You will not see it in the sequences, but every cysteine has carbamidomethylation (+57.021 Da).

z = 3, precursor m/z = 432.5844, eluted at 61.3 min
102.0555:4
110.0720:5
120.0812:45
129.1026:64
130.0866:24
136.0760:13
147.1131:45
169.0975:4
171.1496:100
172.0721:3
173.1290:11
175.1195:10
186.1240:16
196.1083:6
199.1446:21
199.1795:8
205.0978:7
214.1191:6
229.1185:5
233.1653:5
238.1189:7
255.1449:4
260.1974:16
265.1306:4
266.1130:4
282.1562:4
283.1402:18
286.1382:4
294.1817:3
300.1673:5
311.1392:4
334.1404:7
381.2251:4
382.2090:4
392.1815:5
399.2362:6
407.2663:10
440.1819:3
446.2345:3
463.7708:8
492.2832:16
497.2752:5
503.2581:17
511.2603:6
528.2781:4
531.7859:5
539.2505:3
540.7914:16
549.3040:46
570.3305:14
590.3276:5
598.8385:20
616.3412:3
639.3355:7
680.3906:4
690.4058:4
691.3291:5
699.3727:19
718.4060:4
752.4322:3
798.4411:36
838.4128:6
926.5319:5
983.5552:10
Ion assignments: 171.1496 [a2]; 129.1026 [y1-H2O]; 549.3040 [y9^2]; 147.1131 [y1]; 120.0812 [imm F]; 798.4411 [y6]; 130.0866 [y1-NH3]; 199.1446 [b2]; 598.8385 [y10^2]; 699.3727 [y5]; 260.1974 [y2]; 492.2832 [y8^2]; 540.7914 [y9-NH3^2]; 186.1240 [internal GK]; 570.3305 [y4]; 136.0760 [imm Y]; 983.5552 [y8]; 407.2663 [y3]; 463.7708 [y7^2]; 214.1191 [internal VN]; 399.2362 [internal VNGK]; 229.1185 [internal VE]; 590.3276 [y10-NH3^2]; 392.1815 [internal VEY]; 300.1673 [internal NGK]; 926.5319 [y7]; 311.1392 [internal YF]; 102.0555 [imm E]; 539.2505 [internal VEYF]; 440.1819 [internal EYF]; 172.0721 [internal NG]
Ranked matches:
- VVNGKVEYFLK 0.99
Mods: none; Explained intensity: 75%; Backbone bonds with an ion: 10 of 10; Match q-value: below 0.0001; Protein's organism: Mus musculus; Precursor neutral mass: 1294.731 Da; Residues whose order the peaks leave open: none

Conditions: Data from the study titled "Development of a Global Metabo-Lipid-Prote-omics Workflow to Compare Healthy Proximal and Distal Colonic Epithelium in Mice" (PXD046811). The sample is from Mus musculus. Conditions of this sample: genotype: wild type; health: healthy. The peptides come from proteins digested with trypsin. Run on Q Exactive HF-X, fragmented with HCD.